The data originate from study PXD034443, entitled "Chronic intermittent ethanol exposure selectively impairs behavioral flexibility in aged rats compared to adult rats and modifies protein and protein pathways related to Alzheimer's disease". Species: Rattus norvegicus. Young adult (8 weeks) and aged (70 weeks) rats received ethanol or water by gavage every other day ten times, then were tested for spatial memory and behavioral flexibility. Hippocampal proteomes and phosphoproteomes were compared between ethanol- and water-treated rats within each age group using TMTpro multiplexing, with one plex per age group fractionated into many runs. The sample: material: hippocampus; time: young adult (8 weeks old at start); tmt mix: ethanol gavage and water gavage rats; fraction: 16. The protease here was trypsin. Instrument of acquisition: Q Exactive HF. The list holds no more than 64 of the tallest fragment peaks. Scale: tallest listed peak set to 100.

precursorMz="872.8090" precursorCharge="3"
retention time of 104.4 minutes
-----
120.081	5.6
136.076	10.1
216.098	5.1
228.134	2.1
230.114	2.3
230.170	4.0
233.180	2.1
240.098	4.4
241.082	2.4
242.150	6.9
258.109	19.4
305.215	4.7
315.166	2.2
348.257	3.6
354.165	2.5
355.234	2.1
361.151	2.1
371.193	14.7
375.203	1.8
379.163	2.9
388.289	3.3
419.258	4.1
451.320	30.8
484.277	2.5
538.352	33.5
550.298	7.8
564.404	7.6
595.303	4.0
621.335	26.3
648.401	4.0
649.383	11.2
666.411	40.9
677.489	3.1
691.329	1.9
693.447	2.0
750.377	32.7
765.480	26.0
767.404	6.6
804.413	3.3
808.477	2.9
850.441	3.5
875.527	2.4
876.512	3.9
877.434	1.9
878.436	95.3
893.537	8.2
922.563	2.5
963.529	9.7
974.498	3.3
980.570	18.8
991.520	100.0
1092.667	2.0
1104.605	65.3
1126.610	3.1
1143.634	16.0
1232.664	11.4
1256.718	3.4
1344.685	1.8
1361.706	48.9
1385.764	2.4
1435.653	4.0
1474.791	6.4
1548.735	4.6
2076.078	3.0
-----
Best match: TPTVEYIC[Carbamidomethyl]TQQNILFMLLK[TMTpro] (confidence 70%)
Assignments:
451.320	y1
136.076	Imm-Y
564.404	y2
120.081	Imm-F
305.215	cleaved tag
1548.735	b13
648.401	y8^2
1435.653	b12
804.413	b7
677.489	y3
691.329	b6